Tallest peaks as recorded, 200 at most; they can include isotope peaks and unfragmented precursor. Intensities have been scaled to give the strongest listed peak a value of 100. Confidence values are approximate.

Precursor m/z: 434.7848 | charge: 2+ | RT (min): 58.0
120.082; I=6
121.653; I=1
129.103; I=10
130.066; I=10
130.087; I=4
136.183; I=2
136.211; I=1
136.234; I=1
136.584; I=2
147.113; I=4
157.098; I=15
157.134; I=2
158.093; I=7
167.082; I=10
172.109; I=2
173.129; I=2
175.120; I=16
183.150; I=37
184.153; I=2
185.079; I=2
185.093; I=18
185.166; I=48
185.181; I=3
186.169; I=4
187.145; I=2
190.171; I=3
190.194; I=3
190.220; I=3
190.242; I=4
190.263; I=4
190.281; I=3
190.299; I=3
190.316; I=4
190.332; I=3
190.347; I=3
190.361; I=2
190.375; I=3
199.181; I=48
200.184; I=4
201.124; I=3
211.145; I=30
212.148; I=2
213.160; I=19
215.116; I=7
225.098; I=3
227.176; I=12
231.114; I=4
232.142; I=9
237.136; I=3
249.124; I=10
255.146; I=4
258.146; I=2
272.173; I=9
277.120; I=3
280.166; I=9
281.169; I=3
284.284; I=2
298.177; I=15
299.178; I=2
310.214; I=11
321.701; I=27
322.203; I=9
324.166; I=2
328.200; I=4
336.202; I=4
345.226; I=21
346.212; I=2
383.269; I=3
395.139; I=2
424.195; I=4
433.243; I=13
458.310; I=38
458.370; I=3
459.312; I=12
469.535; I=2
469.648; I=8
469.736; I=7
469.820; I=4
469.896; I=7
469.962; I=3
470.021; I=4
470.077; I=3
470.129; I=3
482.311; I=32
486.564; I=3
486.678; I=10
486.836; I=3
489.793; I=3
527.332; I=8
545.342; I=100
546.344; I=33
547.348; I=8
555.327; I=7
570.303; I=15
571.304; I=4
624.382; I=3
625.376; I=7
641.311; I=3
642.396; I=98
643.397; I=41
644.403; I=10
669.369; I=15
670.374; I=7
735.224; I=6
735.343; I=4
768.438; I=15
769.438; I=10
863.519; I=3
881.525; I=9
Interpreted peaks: 175.120 y1 +R | 232.142 y2 +G | 345.226 y3 +I | 458.310 y4 +L | 545.342 y5 +S | 642.396 y6 +P | 321.701 y6²⁺ | 227.176 b2 +LL | 158.093 y1-NH3 | 215.116 y2-NH3 | 328.200 y3-NH3 | 527.332 y5-H2O | 624.382 y6-H2O | 199.181 a2 | 157.098 PS-CO internal | 167.082 PS-H2O internal | 173.129 SL-CO internal | 183.150 LP-CO internal | 185.093 PS internal | 201.124 SL internal | 211.145 LP internal | 280.166 LPS-H2O internal | 298.177 LPS internal | 184.153 LP-CO internal+i | 200.184 a2+i | 212.148 LP internal+i | 281.169 LPS-H2O internal+i | 299.178 LPS internal+i | 322.203 y6²⁺+i | 459.312 y4+i | 546.344 y5+i | 547.348 y5+2i | 643.397 y6+i | 644.403 y6+2i
Leading candidate: LLPSLIGR
Estimated confidence: 99%
Runners-up: none close
PTMs: none
Molecular formula: C40H73N11O10
Precursor error: +1.0 ppm
Explained intensity: 60%
Cleavages seen: 6 of 7
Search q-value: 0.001
Protein: Ribosomal L1 domain-containing protein 1 (RSL1D1, O76021)
Residues: 164-171
Protein's organism: Homo sapiens
Precursor neutral mass: 867.555 Da
Order taken from the database: none
Looks chimeric with: LVIPLVVHSAQK [z=3] - 147.113 y1 | 213.160 b2 | 346.212 y3 | 433.243 y4 | 570.303 y5 | 669.369 y6 | 768.438 y7 | 881.525 y8

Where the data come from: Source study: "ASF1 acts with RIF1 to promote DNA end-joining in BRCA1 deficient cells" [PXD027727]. This sample is of Homo sapiens origin. Sample conditions: strain: HEK293T; material: cells; genotype: SFB tag knock-in at endogenous RIF1 N-terminus; treatment: bait: SFB-RIF1; extract: chromatin fraction, tandem affinity purification. The digest was prepared with trypsin. Instrument: Q Exactive HF; fragmentation: HCD.